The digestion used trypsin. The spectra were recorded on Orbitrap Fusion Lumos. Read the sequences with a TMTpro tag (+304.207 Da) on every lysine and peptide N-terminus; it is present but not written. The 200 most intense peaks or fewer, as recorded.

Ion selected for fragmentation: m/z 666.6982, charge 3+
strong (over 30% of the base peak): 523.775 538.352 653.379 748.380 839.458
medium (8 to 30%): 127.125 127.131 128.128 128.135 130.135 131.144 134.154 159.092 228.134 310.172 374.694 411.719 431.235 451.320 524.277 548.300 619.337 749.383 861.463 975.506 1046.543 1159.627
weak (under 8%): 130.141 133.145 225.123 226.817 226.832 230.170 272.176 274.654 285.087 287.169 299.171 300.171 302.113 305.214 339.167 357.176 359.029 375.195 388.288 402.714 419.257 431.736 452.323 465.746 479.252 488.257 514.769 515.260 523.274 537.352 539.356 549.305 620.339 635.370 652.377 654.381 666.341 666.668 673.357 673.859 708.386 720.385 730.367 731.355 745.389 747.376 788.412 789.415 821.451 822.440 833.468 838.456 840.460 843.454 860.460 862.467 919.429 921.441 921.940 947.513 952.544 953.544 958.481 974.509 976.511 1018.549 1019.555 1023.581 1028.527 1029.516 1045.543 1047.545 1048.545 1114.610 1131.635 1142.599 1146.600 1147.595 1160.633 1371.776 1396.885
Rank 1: NEAELNALWDSK - very high, 99%
Theoretical neutral mass: 1997.0715 Da
Precursor error: +0.6 ppm
Intensity explained: 78%
Backbone bonds with an ion: 11 of 11
Observed mass: 1997.073 Da
Fragment assignments:
127.125 → reporter
127.131 → reporter
128.128 → reporter
128.135 → reporter
130.135 → reporter
130.141 → reporter
131.144 → reporter
133.145 → reporter
134.154 → reporter
159.092 → imm(W)
228.134 → internal LN
272.176 → internal LW-28
299.171 → internal LNA
300.171 → internal LW
302.113 → internal WD
305.214 → whole tag
339.167 → internal ELN-18
357.176 → internal ELN
411.719 → y4-17^2+
419.257 → b1
451.320 → y1
452.323 → y1 iso1
538.352 → y2
539.356 → y2 iso1
548.300 → b2
549.305 → b2 iso1
619.337 → b3
620.339 → b3 iso1
635.370 → y3-18
653.379 → y3
654.381 → y3 iso1
720.385 → a4
730.367 → b4-18
731.355 → b4-17
748.380 → b4
749.383 → b4 iso1
821.451 → y4-18
833.468 → a5
839.458 → y4
840.460 → y4 iso1
843.454 → b5-18
861.463 → b5
862.467 → b5 iso1
947.513 → a6
952.544 → y5
953.544 → y5 iso1
958.481 → b6-17
975.506 → b6
976.511 → b6 iso1
1018.549 → a7
1019.555 → a7 iso1
1023.581 → y6
1028.527 → b7-18
1029.516 → b7-17
1046.543 → b7
1047.545 → b7 iso1
1048.545 → b7 iso2
1131.635 → a8
1142.599 → b8-17
1159.627 → b8
1160.633 → b8 iso1